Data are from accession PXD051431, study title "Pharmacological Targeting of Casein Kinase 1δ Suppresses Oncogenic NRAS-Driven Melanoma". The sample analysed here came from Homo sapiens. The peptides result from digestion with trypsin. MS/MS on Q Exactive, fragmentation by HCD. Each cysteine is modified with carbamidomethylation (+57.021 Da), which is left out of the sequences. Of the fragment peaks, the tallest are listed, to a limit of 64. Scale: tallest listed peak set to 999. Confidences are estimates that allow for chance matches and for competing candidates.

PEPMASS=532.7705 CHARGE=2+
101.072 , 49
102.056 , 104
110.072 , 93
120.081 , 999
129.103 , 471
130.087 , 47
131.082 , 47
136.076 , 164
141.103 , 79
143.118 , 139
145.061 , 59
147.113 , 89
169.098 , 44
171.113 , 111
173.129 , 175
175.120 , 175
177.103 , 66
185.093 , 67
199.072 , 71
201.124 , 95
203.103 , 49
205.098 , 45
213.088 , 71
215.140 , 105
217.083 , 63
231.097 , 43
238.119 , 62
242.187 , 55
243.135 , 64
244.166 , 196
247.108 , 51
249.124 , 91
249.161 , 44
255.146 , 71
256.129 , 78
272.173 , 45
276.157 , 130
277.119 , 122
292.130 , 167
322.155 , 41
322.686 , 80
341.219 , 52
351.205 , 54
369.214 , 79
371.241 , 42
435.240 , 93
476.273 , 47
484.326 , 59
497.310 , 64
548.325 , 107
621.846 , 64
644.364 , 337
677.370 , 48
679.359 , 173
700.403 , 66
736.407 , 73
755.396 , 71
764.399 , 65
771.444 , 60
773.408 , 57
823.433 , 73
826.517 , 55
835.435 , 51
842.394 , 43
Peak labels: immonium E 102.056, immonium F 120.081, b2 145.061, internal-PAS-H2O 238.119, internal-PAS 256.129, y2 276.157, b3 292.130, y6^2 322.686, internal-PASL 369.214, y4 476.273, internal-PASLK 497.310, y6 644.364, y7-H2O 755.396, y7 773.408
Interpretation: SGFEPASLKE (confident, 99%)
Elemental formula: C47H73N11O17 | Calculated mass: 1063.5186 Da | Precursor error: +7.4 ppm | Explained intensity: 35% | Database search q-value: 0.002 | Protein match: Myosin-9 (MYH9, P35579) | Protein positions: 39-48 | Measured neutral mass: 1063.526 Da | Residues the ladder does not order: S1-G2, P5-A6, S7-L8, K9-E10